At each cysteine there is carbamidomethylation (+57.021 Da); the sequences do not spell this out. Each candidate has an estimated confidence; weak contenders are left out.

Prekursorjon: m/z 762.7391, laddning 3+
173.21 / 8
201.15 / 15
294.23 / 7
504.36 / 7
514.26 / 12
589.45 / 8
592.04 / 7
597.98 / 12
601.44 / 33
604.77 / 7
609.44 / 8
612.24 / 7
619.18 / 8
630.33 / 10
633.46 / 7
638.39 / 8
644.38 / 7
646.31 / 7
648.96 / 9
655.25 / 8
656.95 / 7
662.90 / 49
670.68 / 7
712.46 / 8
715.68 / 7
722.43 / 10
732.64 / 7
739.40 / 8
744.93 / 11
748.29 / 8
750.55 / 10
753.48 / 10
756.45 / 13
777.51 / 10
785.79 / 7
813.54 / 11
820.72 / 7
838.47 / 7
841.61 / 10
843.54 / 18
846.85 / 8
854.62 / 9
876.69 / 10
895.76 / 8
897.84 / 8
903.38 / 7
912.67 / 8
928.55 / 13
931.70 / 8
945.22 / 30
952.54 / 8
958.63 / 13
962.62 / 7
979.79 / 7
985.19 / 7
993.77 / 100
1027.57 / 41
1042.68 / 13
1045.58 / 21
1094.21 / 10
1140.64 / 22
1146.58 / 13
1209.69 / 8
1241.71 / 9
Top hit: VSLERLDVDLTSDNQPPIFK
Match confidence: confident
Also possible: none
Chemical formula: C101H164N26O34
Monoisotopic mass: 2285.1903 Da
Backbone bonds with an ion: 12 of 19
From protein: Transcription intermediary factor 1-beta isoform X1 (TRIM28, A0A6J0VHL3)
Organism: Pogona vitticeps
Neutral mass: 2285.195 Da
Residues whose order the peaks leave open: S2-L3, E4-D7, N14-Q15, P17-I18, F19-K20
Peak labels: {"y2": 294.23, "y4": 504.36, "y5": 601.44, "y11 2+": 630.33, "y6-NH3": 712.46, "b13 2+": 722.43, "b7": 813.54, "y7": 843.54, "b8": 912.67, "b17-H2O 2+": 931.70, "y8": 958.63, "y17-H2O 2+": 985.19, "y17 2+": 993.77, "b9": 1027.57, "y9": 1045.58, "y19 2+": 1094.21, "b10": 1140.64, "y10": 1146.58, "b11": 1241.71}

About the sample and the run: The sample is from Pogona vitticeps. The peptides result from digestion with trypsin. The data come from Orbitrap Fusion Lumos. MS2 resolution: low (0.5 m/z tolerance).